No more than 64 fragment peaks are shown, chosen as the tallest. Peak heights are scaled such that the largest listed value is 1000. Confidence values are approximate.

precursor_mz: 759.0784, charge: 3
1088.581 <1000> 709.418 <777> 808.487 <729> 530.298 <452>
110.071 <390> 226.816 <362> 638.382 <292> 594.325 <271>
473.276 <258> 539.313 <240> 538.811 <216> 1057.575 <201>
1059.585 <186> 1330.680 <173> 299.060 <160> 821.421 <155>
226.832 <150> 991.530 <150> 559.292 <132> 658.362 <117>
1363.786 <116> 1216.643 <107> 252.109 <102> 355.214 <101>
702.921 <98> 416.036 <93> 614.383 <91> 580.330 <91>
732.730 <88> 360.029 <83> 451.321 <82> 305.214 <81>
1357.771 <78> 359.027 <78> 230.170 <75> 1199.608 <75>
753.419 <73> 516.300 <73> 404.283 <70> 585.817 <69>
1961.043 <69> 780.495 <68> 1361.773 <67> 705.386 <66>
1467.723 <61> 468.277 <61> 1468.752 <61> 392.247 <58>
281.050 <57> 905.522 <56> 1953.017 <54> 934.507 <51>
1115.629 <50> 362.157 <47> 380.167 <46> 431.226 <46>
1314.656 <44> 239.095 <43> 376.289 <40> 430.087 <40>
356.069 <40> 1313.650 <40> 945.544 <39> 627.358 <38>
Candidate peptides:
* [+304.2071]-SFVAVHNQPGLYVGQQAR (prob. 99%)
Monoisotopic mass: 2274.2194 Da
Precursor error: -2.6 ppm
Intensity explained: 66%
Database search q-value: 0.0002
Order taken from the database: G14-R18
Assignments: 110.07 (imm. H), 252.11 (HN internal), 305.21 (tag ion), 380.17 (HNQ internal), 392.25 (b1), 431.23 (PGLY internal), 473.28 (b6^2), 530.30 (b7^2), 539.31 (b2), 559.29 (y5), 585.82 (b8-17^2), 594.33 (b8^2), 638.38 (b3), 658.36 (y6), 709.42 (b4), 780.50 (a5), 808.49 (b5), 821.42 (y7), 934.51 (y8), 945.54 (b6), 991.53 (y9), 1059.59 (b7), 1088.58 (y10), 1199.61 (y11-17), 1216.64 (y11), 1313.65 (y12-17), 1314.66 (y12-17 iso1), 1330.68 (y12)

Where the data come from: Proteins were subjected to digestion with trypsin. Source instrument: Orbitrap Fusion Lumos.